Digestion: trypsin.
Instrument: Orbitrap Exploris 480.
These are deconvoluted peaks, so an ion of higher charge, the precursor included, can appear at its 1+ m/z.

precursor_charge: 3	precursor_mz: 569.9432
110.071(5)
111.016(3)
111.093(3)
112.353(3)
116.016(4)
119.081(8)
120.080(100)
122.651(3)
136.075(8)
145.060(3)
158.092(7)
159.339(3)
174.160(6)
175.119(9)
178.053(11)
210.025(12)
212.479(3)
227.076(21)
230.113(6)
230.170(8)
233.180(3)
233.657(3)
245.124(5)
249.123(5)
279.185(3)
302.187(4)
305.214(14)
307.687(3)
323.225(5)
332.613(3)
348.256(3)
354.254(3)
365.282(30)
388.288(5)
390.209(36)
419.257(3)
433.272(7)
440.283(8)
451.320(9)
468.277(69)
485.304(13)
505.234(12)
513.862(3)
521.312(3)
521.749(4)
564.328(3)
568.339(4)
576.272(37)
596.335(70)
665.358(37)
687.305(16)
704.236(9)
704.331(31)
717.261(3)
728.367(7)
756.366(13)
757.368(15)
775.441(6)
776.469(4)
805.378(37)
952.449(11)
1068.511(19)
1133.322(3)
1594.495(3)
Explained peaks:
imm. F: 120.08
imm. Y: 136.08
y1-NH3: 158.09
y1: 175.12
internal TQ: 230.11
y2-NH3: 245.12
internal FT: 249.12
intact tag: 305.21
y3: 390.21
a1: 440.28
b1: 468.28
y4: 505.23
a2: 568.34
y5: 576.27
b2: 596.34
y6-NH3: 687.31
y6: 704.33
a3: 728.37
b3: 756.37
y7: 805.38
y8: 952.45
Possible peptides: {"[TMTpro]-YQC[Carbamidomethyl]FTQADQSR": 0.99}
PTMs: a TMTpro tag on the N-terminus and carbamidomethylation on C3; Error: +4.1 ppm